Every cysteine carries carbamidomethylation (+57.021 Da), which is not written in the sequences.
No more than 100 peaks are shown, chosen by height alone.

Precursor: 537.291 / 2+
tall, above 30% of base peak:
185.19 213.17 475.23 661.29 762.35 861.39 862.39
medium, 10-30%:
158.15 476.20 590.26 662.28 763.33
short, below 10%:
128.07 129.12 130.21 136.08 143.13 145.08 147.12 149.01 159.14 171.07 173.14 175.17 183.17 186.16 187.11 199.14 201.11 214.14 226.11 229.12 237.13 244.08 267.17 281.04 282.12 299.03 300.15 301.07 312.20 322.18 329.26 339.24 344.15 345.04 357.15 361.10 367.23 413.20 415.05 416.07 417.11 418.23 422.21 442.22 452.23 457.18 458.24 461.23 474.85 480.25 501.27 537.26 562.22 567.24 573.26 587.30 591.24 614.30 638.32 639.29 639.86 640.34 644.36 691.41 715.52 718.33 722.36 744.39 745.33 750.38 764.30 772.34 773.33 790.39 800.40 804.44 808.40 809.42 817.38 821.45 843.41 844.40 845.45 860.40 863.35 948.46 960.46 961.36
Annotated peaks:
175.17,y1
361.10,y2
418.23,y3
475.23,y4
590.26,y5
661.29,y6
762.35,y7
861.39,y8
960.46,y9
213.17,b2
312.20,b3
413.20,b4
158.15,y1-17
344.15,y2-17
457.18,y4-18
458.24,y4-17
573.26,y5-17
744.39,y7-18
843.41,y8-18
638.32,b7-18
185.19,a2
476.20,y4 isotope
591.24,y5 isotope
662.28,y6 isotope
763.33,y7 isotope
862.39,y8 isotope
961.36,y9 isotope
What it could be: {"LVVTADGGWR": "near certain, 99%"}
Modifications: none
Elemental formula: C48H76N14O14
Calculated mass: 1072.5665 Da
Cleavages seen: 9 of 9
Taxon: Trichodesmium erythraeum
Measured neutral mass: 1072.567 Da

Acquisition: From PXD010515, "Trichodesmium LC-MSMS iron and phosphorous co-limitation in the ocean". The sample originates from Trichodesmium erythraeum IMS101. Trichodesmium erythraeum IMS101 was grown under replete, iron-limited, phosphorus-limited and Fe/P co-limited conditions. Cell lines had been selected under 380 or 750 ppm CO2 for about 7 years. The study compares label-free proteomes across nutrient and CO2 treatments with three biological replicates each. The sample: strain: IMS101. Digestion protease: trypsin. The instrument in this experiment was Orbitrap Fusion. Fragment tolerance: 0.5 m/z.